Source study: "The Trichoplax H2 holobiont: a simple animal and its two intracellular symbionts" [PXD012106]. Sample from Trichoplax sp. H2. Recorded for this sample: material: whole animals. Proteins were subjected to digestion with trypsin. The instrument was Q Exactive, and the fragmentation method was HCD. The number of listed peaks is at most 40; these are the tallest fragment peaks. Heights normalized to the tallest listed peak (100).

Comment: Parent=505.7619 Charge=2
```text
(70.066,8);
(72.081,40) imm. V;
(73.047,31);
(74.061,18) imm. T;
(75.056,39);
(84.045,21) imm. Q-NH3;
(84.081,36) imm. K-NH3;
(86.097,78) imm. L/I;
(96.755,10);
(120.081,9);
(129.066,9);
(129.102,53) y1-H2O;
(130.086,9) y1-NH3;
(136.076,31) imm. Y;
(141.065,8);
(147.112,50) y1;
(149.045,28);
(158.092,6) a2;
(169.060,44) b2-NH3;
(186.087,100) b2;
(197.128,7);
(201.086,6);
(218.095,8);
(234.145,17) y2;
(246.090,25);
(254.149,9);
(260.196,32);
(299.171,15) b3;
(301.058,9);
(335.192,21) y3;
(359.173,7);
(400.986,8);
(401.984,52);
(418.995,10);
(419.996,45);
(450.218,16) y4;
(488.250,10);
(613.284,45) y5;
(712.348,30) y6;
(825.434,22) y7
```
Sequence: GQIVYDTSK
P(correct): 99%
Other contenders: none
Mods: none; Chemical formula: C44H71N11O16; Precursor error: +1.2 ppm; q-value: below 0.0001; Observed mass: 1009.509 Da